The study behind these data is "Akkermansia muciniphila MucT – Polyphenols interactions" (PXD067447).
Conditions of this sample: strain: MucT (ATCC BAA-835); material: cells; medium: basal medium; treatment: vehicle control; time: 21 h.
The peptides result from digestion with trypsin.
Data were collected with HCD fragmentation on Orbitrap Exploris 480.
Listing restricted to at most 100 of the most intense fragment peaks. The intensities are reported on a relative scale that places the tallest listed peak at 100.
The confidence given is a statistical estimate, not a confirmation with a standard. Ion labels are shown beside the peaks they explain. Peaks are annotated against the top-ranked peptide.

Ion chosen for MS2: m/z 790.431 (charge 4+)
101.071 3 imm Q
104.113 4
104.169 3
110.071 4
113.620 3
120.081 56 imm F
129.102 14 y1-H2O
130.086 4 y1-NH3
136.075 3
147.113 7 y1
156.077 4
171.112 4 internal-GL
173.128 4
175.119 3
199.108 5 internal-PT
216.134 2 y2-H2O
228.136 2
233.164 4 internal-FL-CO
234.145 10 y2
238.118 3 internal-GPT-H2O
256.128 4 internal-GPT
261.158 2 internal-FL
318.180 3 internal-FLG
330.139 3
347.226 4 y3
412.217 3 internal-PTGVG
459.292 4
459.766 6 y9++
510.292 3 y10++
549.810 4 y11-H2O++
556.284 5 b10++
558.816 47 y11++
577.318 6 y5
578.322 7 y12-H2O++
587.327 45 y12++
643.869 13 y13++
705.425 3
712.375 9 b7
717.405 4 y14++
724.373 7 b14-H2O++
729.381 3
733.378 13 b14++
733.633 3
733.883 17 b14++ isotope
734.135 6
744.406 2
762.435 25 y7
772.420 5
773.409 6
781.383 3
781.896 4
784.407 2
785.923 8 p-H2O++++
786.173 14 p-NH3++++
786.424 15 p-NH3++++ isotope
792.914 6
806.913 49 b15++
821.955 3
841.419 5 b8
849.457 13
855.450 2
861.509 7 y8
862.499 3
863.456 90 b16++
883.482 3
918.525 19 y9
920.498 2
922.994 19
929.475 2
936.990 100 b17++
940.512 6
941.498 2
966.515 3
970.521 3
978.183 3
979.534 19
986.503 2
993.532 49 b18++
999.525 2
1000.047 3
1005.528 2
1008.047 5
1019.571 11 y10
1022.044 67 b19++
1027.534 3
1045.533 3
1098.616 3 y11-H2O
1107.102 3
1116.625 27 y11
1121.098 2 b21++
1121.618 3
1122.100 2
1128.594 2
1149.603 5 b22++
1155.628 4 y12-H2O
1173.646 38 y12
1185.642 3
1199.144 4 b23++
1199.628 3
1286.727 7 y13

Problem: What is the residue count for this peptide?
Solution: It has 30 residues.

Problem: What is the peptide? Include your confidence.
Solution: ARAGLQDENRPIGSFLFLGPTGVGKTELSK [0.99]